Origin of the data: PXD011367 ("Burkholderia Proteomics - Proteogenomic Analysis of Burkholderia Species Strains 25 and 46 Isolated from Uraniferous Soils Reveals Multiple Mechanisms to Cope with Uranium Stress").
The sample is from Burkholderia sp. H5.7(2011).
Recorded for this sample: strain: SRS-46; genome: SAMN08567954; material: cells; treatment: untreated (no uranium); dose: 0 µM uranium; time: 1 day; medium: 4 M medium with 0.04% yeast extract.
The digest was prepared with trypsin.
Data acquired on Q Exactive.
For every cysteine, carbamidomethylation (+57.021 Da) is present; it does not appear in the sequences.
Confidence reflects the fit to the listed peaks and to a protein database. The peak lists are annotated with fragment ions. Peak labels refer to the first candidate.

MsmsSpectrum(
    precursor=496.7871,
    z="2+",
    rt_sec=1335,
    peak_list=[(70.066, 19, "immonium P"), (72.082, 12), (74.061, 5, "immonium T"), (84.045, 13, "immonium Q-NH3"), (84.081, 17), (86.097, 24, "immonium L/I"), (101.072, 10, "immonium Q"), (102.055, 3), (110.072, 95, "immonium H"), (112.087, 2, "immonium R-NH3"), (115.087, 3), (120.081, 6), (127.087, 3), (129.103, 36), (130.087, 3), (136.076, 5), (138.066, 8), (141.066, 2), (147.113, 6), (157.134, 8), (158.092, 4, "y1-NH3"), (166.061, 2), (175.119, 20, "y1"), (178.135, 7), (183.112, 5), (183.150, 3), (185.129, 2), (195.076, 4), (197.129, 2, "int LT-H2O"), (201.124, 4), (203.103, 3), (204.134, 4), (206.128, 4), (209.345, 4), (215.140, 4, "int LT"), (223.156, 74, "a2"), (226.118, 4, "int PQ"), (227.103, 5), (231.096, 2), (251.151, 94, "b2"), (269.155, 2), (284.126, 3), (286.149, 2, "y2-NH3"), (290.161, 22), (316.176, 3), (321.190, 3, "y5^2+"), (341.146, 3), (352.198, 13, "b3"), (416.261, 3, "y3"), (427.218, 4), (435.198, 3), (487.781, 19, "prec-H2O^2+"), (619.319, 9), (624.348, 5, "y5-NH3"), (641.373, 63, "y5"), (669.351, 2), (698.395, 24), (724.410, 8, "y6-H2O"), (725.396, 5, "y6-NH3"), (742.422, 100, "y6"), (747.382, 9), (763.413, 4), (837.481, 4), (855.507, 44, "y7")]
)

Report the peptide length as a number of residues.
Number of residues: 8.

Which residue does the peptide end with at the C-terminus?
R (arginine).

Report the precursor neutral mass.
Multiplying (m/z − 1.00728) by 2 gives a neutral mass of 991.560 Da.

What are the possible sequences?
HLTPQLQR (0.99)

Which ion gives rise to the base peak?
m/z 742.422 is assigned as y6, that is, the last 6 residues (TPQLQR), charge 1+.

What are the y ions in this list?
y1, y3, y5, y6 and y7.